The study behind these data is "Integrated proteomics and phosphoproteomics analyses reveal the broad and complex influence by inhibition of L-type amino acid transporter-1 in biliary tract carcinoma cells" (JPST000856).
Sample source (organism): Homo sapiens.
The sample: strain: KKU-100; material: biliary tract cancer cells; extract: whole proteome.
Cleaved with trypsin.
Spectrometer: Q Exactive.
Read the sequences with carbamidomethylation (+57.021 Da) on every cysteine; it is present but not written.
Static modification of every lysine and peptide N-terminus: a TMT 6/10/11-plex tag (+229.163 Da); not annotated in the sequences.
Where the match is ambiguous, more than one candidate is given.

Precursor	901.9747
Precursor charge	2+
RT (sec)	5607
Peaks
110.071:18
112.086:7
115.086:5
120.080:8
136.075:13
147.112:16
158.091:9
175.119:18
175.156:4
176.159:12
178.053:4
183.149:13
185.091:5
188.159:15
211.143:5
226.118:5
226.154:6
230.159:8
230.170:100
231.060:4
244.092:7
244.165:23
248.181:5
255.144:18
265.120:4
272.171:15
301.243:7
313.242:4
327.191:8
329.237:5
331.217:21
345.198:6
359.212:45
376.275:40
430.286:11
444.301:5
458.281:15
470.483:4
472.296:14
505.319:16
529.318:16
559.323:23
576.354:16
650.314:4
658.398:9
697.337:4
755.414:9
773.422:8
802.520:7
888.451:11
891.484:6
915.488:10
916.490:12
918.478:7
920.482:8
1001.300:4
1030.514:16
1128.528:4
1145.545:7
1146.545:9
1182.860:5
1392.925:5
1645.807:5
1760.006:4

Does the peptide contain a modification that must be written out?
Yes. What should be reported: deamidation on N5.

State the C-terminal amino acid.
R = arginine.

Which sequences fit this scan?
EISVN[Deamidated]DLNESSIPR 0.99

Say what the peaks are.
112.086 is imm R-NH3, 158.091 is y1-NH3+, 175.119 is y1+, 230.170 is tag ion, 255.144 is y2-NH3+, 272.171 is y2+, 331.217 is a1+, 359.212 is b1+, 444.301 is a2+, 472.296 is b2+, 559.323 is b3+, 658.398 is b4+, 755.414 is b5-H2O+, 773.422 is b5+, 888.451 is b6+, 915.488 is y8+, 916.490 is y8+ 13C, 1030.514 is y9+, 1145.545 is y10+, 1146.545 is y10+ 13C

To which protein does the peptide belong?
Motile sperm domain-containing protein 2 (MOSPD2, Q8NHP6), residues 74 to 87.

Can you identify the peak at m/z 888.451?
m/z 888.451 is due to b6+, that is, the first 6 residues (EISVND), charge 1+.